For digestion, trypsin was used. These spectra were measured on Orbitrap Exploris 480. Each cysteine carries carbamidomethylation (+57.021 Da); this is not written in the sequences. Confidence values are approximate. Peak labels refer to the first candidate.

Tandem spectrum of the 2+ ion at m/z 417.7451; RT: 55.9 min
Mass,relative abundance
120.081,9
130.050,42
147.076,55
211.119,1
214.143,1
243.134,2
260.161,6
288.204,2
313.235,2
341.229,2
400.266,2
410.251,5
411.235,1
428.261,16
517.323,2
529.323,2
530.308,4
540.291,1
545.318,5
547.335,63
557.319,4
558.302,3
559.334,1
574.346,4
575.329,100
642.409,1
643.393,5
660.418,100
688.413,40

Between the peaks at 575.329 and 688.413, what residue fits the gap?
The spacing of 113.084 matches leucine or isoleucine (L/I), whose residue mass is 113.084.

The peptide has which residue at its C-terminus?
Residue: glutamine (Q).

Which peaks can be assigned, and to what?
147.076 → y1 +Q
260.161 → y2 +L
341.229 → b3 +RAI
428.261 → b4 +S
575.329 → b5 +F
688.413 → b6 +L
130.050 → y1-17
243.134 → y2-17
211.119 → b2-17
410.251 → b4-18
411.235 → b4-17
557.319 → b5-18
558.302 → b5-17
313.235 → a3
400.266 → a4
547.335 → a5
660.418 → a6
120.081 → F immonium

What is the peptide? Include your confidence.
#1 RAISFLQ	confident

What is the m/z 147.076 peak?
Assignment for m/z 147.076: y1, i.e. the last residue (Q), charge 1+.

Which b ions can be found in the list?
b3, b4, b5 and b6.

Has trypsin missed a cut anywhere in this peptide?
1, after R1.